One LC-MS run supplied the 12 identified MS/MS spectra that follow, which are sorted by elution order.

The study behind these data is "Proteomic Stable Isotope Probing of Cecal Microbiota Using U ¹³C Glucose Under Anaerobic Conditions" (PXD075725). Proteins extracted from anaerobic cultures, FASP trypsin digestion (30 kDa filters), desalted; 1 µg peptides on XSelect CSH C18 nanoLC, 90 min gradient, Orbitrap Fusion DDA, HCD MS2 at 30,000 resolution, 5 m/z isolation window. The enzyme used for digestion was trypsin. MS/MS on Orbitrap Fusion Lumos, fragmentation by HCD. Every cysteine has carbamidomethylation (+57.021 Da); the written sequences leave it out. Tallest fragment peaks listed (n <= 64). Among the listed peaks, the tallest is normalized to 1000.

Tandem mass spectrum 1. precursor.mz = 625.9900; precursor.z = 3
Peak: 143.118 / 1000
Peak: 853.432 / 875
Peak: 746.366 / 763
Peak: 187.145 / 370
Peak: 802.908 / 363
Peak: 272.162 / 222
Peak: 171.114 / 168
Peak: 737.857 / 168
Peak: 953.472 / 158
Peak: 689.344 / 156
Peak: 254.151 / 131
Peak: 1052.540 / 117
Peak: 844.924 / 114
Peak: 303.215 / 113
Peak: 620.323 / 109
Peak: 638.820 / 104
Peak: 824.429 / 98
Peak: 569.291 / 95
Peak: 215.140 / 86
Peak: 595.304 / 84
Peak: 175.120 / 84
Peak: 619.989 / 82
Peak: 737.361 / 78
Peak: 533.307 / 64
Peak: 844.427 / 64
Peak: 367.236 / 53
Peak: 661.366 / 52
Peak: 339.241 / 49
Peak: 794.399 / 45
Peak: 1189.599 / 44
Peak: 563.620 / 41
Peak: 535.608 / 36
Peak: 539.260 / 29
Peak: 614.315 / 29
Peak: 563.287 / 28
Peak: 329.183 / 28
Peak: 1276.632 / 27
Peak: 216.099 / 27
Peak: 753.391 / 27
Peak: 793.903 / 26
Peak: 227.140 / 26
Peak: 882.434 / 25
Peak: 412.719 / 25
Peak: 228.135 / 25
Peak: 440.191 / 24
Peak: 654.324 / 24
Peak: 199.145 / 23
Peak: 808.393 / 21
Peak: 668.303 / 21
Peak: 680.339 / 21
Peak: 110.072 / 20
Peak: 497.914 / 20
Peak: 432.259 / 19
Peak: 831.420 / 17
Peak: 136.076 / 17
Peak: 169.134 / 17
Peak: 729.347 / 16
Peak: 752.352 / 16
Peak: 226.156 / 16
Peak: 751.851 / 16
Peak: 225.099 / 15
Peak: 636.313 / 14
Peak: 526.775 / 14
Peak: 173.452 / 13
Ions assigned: [(175.12, "y1"), (303.22, "y2"), (432.26, "y3"), (533.31, "y4"), (661.37, "y5"), (953.47, "y7"), (1189.60, "y9"), (595.30, "y9^2"), (1276.63, "y10"), (638.82, "y10^2"), (689.34, "y11^2"), (746.37, "y12^2"), (802.91, "y13^2"), (535.61, "y13^3"), (853.43, "y14^2"), (569.29, "y14^3"), (171.11, "b2"), (272.16, "b3"), (824.43, "b8"), (412.72, "b8^2"), (1052.54, "b10"), (526.78, "b10^2"), (680.34, "y11-H2O^2"), (737.36, "y12-H2O^2"), (737.86, "y12-NH3^2"), (793.90, "y13-H2O^2"), (794.40, "y13-NH3^2"), (844.43, "y14-H2O^2"), (844.92, "y14-NH3^2"), (254.15, "b3-H2O"), (367.24, "b4-H2O"), (143.12, "a2"), (619.99, "prec-H2O^3"), (620.32, "prec-NH3^3"), (187.15, "internal IT-CO"), (215.14, "internal IT"), (216.10, "internal NT"), (225.10, "internal SH"), (228.14, "internal IN"), (329.18, "internal TIN"), (440.19, "internal NTSH"), (110.07, "Imm-H"), (136.08, "Imm-Y")]
Suggested sequence: GITINTSHVEYQTEKR (99%)
Mods: none | Precursor error: -0.2 ppm | Bond coverage: 14 of 15 | Order not shown by the fragments: G1-I2

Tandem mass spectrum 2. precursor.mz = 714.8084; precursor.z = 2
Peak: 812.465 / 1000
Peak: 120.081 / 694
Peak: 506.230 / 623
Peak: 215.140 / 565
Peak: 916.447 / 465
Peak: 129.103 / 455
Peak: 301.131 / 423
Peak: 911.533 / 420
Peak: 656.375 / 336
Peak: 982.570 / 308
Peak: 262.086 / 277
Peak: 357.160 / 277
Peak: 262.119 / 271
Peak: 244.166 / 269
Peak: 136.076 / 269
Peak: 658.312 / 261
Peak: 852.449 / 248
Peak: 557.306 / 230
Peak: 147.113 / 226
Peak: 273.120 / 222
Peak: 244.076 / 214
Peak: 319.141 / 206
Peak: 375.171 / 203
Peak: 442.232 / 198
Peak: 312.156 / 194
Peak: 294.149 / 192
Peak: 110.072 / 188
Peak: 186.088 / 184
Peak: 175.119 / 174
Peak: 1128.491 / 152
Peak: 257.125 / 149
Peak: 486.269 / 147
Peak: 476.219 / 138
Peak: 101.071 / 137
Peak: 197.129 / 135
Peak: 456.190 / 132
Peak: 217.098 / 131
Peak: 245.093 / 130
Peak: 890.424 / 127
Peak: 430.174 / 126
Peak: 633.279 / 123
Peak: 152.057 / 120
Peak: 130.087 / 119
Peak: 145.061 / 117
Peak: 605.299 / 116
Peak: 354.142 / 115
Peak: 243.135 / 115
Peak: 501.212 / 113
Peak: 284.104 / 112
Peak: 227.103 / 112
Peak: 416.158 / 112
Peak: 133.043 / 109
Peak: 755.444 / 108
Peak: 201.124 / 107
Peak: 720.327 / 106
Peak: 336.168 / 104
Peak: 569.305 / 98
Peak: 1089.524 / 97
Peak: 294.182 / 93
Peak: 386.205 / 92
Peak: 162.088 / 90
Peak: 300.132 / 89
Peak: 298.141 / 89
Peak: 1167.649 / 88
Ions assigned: [(147.11, "y1"), (294.18, "y2"), (1128.49, "y10"), (633.28, "y11^2"), (301.13, "b2"), (416.16, "b3"), (129.10, "y1-H2O"), (130.09, "y1-NH3"), (110.07, "Imm-H"), (120.08, "Imm-F"), (136.08, "Imm-Y")]
Suggested sequence: YHDVDSSEMAFK (90%)
Mods: none | Precursor error: -0.3 ppm | Bond coverage: 5 of 11 | Order not shown by the fragments: V4-A10

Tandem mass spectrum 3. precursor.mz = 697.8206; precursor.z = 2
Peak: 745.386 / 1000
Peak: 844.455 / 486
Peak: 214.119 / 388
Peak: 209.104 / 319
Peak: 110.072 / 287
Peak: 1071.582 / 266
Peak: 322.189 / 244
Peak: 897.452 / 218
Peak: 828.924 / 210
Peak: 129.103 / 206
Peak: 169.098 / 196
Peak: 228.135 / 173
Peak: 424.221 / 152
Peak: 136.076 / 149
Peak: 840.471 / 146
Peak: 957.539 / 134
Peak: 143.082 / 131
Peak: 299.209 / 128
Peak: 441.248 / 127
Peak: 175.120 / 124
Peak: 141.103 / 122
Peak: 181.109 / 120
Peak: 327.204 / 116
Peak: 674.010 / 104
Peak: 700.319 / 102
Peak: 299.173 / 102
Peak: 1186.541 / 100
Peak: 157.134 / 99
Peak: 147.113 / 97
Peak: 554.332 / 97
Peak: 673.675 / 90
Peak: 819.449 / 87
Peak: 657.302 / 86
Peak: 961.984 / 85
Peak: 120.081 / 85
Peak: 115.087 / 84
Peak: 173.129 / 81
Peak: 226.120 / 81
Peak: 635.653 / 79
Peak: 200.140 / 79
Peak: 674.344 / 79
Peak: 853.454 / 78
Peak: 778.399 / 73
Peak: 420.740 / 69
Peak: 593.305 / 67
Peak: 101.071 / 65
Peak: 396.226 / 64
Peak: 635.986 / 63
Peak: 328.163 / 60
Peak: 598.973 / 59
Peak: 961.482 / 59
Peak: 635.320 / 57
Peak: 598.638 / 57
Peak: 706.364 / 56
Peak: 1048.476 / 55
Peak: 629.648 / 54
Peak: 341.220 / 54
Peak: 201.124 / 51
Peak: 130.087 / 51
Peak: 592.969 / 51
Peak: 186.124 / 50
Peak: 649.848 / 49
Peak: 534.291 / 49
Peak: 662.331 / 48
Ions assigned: [(175.12, "y1"), (322.19, "y2"), (657.30, "y5"), (1186.54, "y10"), (209.10, "b2"), (181.11, "a2"), (110.07, "Imm-H"), (120.08, "Imm-F"), (136.08, "Imm-Y")]
Suggested sequence: HATEAIDGYDFR (90%)
Mods: none | Precursor error: +0.3 ppm | Bond coverage: 4 of 11 | Order not shown by the fragments: H1-A2, T3-D7, G8-D10

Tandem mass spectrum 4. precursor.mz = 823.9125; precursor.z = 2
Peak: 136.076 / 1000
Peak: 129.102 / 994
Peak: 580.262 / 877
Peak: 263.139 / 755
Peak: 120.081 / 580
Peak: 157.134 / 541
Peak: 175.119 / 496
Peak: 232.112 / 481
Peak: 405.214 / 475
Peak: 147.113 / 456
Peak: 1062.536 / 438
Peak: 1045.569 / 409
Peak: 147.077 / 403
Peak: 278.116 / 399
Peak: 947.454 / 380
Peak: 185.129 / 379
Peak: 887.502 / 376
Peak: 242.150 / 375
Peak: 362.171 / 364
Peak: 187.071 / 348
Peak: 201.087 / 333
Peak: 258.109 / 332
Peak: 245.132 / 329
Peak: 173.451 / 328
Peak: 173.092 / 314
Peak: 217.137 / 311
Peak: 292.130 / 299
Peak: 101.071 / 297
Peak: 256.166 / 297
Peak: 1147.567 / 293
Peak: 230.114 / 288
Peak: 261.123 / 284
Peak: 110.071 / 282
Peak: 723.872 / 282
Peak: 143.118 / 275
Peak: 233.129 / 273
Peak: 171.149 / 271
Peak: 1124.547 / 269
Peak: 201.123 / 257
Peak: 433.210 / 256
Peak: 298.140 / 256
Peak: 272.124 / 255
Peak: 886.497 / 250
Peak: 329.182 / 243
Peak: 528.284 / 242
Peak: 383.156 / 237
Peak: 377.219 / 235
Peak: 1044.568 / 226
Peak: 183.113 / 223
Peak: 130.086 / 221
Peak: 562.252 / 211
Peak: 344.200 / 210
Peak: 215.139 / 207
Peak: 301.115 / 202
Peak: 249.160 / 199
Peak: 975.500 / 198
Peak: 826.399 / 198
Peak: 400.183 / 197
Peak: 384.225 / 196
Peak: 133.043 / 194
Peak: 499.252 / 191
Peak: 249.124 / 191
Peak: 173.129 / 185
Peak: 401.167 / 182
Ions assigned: [(175.12, "y1"), (975.50, "y8"), (1062.54, "y9"), (723.87, "y13^2"), (201.09, "b2"), (258.11, "b3"), (173.09, "a2"), (230.11, "a3"), (101.07, "Imm-Q")]
Suggested sequence: AEGVDLSNDKMALQR (90%)
Mods: none | Precursor error: +0.7 ppm | Bond coverage: 5 of 14 | Order not shown by the fragments: A1-E2, V4-L6, N8-Q14

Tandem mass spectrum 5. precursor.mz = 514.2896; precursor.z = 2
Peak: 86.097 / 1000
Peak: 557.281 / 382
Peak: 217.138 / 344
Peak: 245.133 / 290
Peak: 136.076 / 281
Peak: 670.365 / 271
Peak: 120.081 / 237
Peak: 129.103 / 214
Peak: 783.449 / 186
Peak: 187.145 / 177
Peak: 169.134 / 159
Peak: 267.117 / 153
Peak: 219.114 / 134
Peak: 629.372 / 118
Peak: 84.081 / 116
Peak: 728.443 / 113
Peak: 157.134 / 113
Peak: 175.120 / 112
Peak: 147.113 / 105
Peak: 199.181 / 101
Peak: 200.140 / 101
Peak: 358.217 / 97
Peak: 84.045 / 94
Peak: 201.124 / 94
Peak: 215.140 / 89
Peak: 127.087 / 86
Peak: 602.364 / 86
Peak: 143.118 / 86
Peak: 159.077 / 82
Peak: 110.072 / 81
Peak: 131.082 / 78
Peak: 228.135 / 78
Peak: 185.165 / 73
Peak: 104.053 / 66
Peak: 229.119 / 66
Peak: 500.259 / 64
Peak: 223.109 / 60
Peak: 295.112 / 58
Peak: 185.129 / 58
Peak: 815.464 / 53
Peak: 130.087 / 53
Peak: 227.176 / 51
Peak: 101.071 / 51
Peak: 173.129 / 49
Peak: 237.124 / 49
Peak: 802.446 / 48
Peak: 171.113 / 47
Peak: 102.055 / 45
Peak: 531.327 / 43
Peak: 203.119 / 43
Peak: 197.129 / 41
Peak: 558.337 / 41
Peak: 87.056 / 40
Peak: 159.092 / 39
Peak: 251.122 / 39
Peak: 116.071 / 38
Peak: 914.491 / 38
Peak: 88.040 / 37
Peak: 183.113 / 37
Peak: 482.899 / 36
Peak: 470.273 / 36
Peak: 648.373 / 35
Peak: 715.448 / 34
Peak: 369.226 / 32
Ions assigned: [(175.12, "y1"), (500.26, "y5"), (557.28, "y6"), (670.37, "y7"), (783.45, "y8"), (914.49, "y9"), (245.13, "b2"), (358.22, "b3"), (217.14, "a2"), (228.14, "internal LGG"), (86.10, "Imm-L/I"), (87.06, "Imm-N"), (104.05, "Imm-M")]
Suggested sequence: IMILGGGPNR (99%)
Mods: none | Precursor error: +0.2 ppm | Bond coverage: 6 of 9 | Order not shown by the fragments: G6-N9

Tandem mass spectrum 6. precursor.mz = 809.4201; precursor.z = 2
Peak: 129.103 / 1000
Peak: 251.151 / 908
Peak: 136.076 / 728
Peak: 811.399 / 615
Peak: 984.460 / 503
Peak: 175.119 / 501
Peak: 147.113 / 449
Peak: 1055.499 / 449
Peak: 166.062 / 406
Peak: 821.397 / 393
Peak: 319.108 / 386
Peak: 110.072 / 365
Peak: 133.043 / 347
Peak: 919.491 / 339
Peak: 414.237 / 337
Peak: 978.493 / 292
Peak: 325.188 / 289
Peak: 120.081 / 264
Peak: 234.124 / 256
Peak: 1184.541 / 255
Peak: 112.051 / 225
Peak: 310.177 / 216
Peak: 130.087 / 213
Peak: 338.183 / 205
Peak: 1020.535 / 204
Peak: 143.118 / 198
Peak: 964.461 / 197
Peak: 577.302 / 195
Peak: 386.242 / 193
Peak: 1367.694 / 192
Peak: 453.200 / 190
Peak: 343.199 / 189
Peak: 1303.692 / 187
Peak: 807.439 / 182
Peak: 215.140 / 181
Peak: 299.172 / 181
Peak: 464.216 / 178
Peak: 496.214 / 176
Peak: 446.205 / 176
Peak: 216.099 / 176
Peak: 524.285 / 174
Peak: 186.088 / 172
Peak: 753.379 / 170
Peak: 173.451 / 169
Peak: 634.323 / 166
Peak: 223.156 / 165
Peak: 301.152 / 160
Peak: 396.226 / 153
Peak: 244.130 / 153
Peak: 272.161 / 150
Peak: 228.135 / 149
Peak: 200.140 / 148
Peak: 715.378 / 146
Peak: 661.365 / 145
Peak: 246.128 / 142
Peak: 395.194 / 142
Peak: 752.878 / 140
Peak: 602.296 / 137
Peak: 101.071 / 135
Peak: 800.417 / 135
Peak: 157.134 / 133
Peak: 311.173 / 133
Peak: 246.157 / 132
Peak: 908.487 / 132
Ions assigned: [(147.11, "y1"), (310.18, "y2"), (919.49, "y8"), (1020.54, "y9"), (1367.69, "y12"), (752.88, "y13^2"), (251.15, "b2"), (338.18, "b3"), (129.10, "y1-H2O"), (130.09, "y1-NH3"), (1303.69, "y12-CH4SO"), (223.16, "a2"), (800.42, "prec-H2O^2"), (311.17, "internal PVN"), (110.07, "Imm-H"), (136.08, "Imm-Y"), (753.38, "y13^2+i")]
Suggested sequence: IHSM(+15.99)LTPVNADLYK (99%)
Mods: oxidation on M4 | Precursor error: +1.5 ppm | Bond coverage: 7 of 13 | Order not shown by the fragments: M4-L5, P7-L12
Looks chimeric with: TGCLEAYCSATGVAR/2 at m/z 808.36, with y1 175.12, y2 246.16, b3 319.11, y7 661.37, y8 821.40, y9 984.46, y10 1055.50, y11 1184.54

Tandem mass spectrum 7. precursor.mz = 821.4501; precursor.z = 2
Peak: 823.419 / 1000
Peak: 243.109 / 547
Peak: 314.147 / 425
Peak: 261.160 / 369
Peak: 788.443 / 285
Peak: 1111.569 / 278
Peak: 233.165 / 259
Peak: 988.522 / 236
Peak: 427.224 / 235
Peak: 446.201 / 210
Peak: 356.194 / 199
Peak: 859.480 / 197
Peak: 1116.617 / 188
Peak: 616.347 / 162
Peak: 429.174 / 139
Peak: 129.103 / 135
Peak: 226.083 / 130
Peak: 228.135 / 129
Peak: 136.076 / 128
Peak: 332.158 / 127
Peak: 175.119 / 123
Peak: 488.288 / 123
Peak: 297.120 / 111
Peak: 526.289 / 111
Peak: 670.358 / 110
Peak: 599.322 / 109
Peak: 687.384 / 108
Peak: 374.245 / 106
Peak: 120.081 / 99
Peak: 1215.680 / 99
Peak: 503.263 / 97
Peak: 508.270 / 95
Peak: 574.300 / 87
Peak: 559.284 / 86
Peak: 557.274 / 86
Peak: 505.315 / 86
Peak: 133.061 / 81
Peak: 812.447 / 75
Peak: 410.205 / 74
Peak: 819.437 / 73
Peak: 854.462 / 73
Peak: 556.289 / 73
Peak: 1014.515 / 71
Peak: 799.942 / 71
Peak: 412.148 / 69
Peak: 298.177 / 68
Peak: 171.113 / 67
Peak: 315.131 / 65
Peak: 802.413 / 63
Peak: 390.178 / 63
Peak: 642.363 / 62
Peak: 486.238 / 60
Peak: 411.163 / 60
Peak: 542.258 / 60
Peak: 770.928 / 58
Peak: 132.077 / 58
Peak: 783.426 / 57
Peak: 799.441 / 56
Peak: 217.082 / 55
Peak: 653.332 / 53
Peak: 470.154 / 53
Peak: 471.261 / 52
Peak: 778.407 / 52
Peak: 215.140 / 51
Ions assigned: [(175.12, "y1"), (788.44, "y7"), (859.48, "y8"), (988.52, "y9"), (1116.62, "y10"), (1215.68, "y11"), (770.93, "y14^2"), (298.18, "b3"), (427.22, "b4"), (526.29, "b5"), (783.43, "b7"), (854.46, "b8"), (171.11, "a2"), (812.45, "prec-H2O^2"), (120.08, "Imm-F")]
Suggested sequence: TPVEVKEAPGFVVNR (99%)
Mods: none | Precursor error: -1.8 ppm | Bond coverage: 8 of 14 | Order not shown by the fragments: P2-V3, P9-N14

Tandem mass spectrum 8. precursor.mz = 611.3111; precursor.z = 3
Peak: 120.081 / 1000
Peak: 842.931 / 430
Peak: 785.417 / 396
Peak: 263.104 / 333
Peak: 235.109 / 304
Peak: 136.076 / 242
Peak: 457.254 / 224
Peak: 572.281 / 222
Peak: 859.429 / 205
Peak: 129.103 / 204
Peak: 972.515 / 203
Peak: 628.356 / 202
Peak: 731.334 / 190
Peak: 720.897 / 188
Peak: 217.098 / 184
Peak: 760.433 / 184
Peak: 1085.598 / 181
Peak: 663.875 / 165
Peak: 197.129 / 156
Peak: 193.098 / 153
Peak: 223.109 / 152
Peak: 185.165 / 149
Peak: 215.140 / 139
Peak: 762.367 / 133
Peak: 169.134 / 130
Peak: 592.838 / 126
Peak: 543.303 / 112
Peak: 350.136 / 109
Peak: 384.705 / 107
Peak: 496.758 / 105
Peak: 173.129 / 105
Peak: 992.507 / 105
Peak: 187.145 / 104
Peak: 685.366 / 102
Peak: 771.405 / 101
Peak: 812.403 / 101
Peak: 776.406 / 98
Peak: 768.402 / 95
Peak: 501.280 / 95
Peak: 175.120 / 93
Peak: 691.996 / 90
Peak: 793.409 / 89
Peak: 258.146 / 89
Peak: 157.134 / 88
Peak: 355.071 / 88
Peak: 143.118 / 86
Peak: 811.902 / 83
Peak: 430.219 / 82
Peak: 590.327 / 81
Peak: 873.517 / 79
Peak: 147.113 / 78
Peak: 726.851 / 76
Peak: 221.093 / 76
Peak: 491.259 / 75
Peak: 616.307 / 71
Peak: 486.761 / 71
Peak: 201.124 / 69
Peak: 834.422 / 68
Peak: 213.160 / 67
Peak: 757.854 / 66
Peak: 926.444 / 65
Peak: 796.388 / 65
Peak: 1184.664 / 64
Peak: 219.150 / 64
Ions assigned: [(175.12, "y1"), (501.28, "y4"), (616.31, "y5"), (731.33, "y6"), (859.43, "y7"), (430.22, "y7^2"), (972.52, "y8"), (486.76, "y8^2"), (1085.60, "y9"), (543.30, "y9^2"), (1184.66, "y10"), (592.84, "y10^2"), (628.36, "y11^2"), (663.88, "y12^2"), (720.90, "y13^2"), (785.42, "y14^2"), (842.93, "y15^2"), (263.10, "b2"), (776.41, "y14-H2O^2"), (834.42, "y15-NH3^2"), (235.11, "a2"), (185.17, "internal VI-CO"), (213.16, "internal VI"), (120.08, "Imm-F")]
Suggested sequence: FDENAAVIIKDDQTPR (99%)
Mods: none | Precursor error: +0.2 ppm | Bond coverage: 13 of 15 | Order not shown by the fragments: Q13-P15

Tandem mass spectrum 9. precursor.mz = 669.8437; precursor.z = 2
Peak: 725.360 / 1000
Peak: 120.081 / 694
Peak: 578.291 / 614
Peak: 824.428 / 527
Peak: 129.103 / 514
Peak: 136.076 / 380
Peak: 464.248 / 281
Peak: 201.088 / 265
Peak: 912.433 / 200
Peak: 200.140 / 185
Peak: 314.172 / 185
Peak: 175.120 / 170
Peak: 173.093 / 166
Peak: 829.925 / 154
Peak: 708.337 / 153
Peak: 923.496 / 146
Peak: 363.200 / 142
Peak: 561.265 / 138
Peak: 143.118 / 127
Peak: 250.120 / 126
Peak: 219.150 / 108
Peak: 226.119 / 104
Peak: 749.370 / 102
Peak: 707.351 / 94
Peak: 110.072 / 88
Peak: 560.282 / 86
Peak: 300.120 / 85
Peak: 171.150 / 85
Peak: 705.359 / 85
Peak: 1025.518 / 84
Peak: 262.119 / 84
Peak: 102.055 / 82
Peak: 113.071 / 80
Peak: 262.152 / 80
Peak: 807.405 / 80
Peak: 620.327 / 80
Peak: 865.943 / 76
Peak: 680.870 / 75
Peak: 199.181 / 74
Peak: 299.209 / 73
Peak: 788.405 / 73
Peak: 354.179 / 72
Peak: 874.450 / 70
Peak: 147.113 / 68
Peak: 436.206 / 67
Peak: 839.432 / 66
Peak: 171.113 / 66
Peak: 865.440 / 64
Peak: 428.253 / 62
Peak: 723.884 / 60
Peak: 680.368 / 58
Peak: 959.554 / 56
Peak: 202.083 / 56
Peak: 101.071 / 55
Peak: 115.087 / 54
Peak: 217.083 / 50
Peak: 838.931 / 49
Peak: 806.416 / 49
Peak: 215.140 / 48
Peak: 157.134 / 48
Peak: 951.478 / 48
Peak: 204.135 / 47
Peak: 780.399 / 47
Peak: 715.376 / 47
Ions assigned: [(147.11, "y1"), (436.21, "y4"), (620.33, "y6"), (749.37, "y7"), (912.43, "y8"), (1025.52, "y9"), (201.09, "b2"), (314.17, "b3"), (129.10, "y1-H2O"), (173.09, "a2"), (102.06, "Imm-E"), (136.08, "Imm-Y")]
Suggested sequence: AELLYEAIDSSK (99%)
Mods: none | Precursor error: +1.0 ppm | Bond coverage: 7 of 11 | Order not shown by the fragments: A1-E2, A7-I8, D9-S11
Looks chimeric with: AKVENYKELGLNSETAVVFNTTSR/4 at m/z 668.35, with y1 175.12, b2 200.14, y2 262.15, b3 299.21, y3 363.20, b4 428.25, y4 464.25, y5 578.29, b6 705.36, y6 725.36, y7 824.43, y8 923.50

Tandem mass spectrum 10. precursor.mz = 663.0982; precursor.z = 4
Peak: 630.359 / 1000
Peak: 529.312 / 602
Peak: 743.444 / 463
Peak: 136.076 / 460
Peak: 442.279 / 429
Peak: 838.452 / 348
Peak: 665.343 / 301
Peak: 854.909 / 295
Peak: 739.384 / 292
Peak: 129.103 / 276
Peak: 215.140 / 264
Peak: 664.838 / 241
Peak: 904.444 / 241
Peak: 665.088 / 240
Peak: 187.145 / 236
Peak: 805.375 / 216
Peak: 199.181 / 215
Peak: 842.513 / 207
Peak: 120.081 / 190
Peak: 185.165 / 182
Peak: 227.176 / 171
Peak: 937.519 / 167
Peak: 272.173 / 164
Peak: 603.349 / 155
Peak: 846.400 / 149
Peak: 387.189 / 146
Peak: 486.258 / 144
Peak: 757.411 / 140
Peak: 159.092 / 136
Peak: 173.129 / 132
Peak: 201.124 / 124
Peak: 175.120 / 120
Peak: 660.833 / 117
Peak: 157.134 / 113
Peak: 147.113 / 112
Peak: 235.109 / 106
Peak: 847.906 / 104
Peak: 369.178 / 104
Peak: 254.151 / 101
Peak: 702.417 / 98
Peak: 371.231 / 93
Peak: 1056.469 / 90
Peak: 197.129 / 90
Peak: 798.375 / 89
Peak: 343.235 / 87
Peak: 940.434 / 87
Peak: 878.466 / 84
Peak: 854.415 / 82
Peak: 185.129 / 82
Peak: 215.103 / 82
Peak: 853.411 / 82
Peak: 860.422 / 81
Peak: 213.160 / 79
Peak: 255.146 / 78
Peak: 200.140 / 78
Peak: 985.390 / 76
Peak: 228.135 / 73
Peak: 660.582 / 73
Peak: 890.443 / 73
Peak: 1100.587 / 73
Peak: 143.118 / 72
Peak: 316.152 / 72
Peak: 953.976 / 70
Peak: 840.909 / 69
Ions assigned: [(175.12, "y1"), (272.17, "y2"), (442.28, "y4"), (529.31, "y5"), (630.36, "y6"), (743.44, "y7"), (842.51, "y8"), (215.14, "b2"), (371.23, "b4"), (805.38, "b15^2"), (854.91, "b16^2"), (904.44, "b17^2"), (953.98, "b18^2"), (255.15, "y2-NH3"), (197.13, "b2-H2O"), (254.15, "b3-H2O"), (846.40, "b8-NH3"), (187.15, "a2"), (343.24, "a4"), (173.13, "internal VT-CO"), (185.17, "internal VI-CO"), (201.12, "internal VT"), (213.16, "internal VI"), (215.10, "internal DV"), (136.08, "Imm-Y")]
Suggested sequence: ITGVTNNYEATKDSDVVVITSGIPR (90%)
Mods: none | Precursor error: -0.8 ppm | Bond coverage: 11 of 24 | Order not shown by the fragments: I1-T2, G3-V4, T5-D15, G22-I23

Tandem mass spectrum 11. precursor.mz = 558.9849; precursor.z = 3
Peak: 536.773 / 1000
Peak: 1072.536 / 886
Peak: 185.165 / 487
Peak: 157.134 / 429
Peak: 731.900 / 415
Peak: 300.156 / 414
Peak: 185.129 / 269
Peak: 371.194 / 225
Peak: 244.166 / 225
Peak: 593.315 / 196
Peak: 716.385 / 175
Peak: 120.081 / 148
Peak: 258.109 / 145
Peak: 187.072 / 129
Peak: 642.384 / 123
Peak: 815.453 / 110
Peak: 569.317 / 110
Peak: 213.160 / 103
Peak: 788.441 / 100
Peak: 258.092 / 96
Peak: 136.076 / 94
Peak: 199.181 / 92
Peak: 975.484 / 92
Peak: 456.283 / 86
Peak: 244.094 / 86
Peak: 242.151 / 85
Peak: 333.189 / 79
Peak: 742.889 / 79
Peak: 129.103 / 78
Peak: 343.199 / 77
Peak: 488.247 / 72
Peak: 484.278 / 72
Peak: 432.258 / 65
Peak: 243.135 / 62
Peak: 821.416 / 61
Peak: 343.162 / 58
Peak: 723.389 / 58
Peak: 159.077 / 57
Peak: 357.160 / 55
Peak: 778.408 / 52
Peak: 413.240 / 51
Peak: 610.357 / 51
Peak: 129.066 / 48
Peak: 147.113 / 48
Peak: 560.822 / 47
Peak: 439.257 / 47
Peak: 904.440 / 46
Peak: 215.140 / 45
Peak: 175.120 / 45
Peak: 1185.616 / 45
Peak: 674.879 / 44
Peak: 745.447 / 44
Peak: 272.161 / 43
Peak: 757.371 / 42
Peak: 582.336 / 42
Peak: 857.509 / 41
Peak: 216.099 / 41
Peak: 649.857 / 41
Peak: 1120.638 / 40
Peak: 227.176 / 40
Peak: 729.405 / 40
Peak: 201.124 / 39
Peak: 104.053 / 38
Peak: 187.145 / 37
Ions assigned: [(147.11, "y1"), (244.17, "y2"), (642.38, "y6"), (1120.64, "y10"), (560.82, "y10^2"), (610.36, "y11^2"), (674.88, "y12^2"), (731.90, "y13^2"), (788.44, "y14^2"), (213.16, "b2"), (129.10, "y1-H2O"), (723.39, "y13-NH3^2"), (185.17, "a2"), (343.16, "internal NEV")]
Suggested sequence: VINEVLDHLPTSLPK (99%)
Mods: none | Precursor error: -1.4 ppm | Bond coverage: 8 of 14 | Order not shown by the fragments: L6-L9, P10-L13

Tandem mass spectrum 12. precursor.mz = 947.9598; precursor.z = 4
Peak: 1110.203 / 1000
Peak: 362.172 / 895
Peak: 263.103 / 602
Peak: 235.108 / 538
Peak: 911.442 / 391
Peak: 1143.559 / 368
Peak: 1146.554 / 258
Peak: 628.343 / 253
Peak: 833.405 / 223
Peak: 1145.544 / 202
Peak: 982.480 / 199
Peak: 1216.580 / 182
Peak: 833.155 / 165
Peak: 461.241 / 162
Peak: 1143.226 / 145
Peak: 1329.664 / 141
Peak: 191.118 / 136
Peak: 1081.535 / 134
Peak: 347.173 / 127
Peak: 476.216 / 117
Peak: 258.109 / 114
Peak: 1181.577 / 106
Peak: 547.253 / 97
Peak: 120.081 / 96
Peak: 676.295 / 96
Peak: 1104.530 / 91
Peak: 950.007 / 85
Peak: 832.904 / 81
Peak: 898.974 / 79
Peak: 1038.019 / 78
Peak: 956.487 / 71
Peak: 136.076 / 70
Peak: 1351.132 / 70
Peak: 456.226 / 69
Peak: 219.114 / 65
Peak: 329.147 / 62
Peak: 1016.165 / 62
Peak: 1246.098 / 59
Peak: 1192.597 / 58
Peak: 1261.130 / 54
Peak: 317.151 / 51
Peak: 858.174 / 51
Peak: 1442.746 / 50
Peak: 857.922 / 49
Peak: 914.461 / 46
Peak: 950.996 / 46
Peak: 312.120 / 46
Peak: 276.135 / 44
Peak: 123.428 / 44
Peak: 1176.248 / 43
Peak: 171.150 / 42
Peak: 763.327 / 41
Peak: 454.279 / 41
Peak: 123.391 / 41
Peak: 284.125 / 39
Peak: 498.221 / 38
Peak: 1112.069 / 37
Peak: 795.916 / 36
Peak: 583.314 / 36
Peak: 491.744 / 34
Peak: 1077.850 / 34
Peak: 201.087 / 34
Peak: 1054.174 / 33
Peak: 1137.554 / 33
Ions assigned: [(628.34, "y6"), (795.92, "y14^2"), (1192.60, "y21^2"), (1261.13, "y22^2"), (1054.17, "y27^3"), (1077.85, "y28^3"), (1110.20, "y29^3"), (1143.23, "y30^3"), (1176.25, "y31^3"), (263.10, "b2"), (362.17, "b3"), (461.24, "b4"), (1016.17, "b26^3"), (951.00, "y17-H2O^2"), (235.11, "a2"), (284.13, "internal PAD"), (498.22, "internal PADVD"), (120.08, "Imm-F"), (136.08, "Imm-Y"), (1143.56, "y30^3+i")]
Suggested sequence: DFVVPADVDYFHYTSNNTIYGTELRKDPEVGAR (90%)
Mods: none | Precursor error: -0.5 ppm | Bond coverage: 10 of 32 | Order not shown by the fragments: D1-F2, D7-F11, Y13-I19, Y20-K26, P28-R33